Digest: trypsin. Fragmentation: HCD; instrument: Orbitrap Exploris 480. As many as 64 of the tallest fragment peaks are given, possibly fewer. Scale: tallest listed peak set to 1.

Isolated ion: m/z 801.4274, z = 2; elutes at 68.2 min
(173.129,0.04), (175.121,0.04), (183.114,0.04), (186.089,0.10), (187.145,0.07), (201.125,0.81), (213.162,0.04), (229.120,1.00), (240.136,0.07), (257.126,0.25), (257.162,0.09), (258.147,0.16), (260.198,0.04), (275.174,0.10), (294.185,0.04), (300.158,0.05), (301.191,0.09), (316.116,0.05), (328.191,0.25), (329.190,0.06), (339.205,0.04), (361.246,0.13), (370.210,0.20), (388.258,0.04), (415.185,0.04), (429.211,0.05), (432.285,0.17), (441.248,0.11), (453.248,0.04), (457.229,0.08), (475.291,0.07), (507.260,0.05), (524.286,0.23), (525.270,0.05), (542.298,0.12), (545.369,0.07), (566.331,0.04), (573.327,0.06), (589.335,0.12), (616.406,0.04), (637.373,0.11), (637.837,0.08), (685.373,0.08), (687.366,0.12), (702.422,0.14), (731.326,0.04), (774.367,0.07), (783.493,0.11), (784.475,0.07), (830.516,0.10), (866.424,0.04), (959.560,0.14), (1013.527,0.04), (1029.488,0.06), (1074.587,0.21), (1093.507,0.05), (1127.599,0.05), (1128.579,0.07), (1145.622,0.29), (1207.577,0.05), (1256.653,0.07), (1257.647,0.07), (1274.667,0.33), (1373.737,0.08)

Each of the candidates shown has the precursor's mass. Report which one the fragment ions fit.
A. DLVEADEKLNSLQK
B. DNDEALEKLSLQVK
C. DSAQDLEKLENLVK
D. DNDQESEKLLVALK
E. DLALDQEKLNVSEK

Choose A, DLVEADEKLNSLQK.

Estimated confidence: 99%
Interpreted peaks: 229.120 [b2], 201.125 [a2], 1274.667 [y11], 1145.622 [y10], 328.191 [b3], 1074.587 [y9], 258.147 [y2-NH3], 959.560 [y8], 702.422 [y6], 589.335 [y5], 687.366 [y12^2], 275.174 [y2], 830.516 [y7], 257.162 [y2-H2O], 457.229 [b4], 1373.737 [y12], 637.837 [y11^2], 475.291 [y4], 1257.647 [y11-NH3], 1256.653 [y11-H2O], 300.158 [internal VEA], 507.260 [b9^2], 316.116 [internal EAD], 388.258 [y3], 1013.527 [b9], 213.162 [internal LV], 415.185 [internal VEAD]